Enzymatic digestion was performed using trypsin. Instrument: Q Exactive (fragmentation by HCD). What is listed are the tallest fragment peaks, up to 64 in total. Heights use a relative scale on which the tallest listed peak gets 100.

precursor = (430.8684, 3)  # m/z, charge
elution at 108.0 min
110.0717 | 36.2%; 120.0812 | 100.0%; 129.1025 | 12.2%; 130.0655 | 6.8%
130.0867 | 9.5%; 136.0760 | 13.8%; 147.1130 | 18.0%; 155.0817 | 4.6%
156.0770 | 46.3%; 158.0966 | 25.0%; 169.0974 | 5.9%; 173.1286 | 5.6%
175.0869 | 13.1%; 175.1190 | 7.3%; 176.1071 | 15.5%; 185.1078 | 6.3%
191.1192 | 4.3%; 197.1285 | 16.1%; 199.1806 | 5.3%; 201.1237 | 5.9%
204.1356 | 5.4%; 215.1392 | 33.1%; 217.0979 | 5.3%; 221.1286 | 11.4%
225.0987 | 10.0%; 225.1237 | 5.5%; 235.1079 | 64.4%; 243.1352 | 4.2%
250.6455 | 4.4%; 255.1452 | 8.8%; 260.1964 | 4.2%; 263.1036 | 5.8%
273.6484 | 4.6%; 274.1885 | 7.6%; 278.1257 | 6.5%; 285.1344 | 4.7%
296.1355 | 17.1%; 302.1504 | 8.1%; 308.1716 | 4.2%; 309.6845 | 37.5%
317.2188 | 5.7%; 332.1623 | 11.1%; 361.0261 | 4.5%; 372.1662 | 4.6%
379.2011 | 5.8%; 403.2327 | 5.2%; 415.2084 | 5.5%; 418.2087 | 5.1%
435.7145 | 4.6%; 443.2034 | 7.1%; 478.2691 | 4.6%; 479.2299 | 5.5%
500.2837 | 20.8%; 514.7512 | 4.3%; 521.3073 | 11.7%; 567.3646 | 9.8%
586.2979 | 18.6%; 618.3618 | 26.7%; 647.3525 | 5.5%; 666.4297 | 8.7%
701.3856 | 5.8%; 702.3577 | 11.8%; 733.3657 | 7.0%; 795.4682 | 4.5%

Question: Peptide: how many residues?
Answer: It has 11 residues.

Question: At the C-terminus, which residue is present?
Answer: H = histidine.

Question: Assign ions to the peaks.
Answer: y1 (156.08), y2 (255.15), y3 (418.21), y5 (586.30), y6 (733.37), y7^2 (435.71), y8^2 (479.23), y9^2 (514.75), b2 (263.10), a2 (235.11), internal ASH-H2O (278.13), internal ASH (296.14), internal PAY (332.16), internal SHF (372.17), internal FASH (443.20), immonium H (110.07), immonium F (120.08), immonium Y (136.08)

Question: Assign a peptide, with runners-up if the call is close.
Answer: DFASHFPAYVH [firm, 99%]

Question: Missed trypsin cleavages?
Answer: Missed cleavages: none.

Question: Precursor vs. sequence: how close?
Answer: Expected m/z 430.8683; deviation +0.3 ppm.

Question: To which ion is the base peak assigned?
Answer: Assignment for m/z 120.0812: immonium F, i.e. the immonium ion of phenylalanine.

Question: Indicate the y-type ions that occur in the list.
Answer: y1, y2, y3, y5, y6, y7, y8 and y9.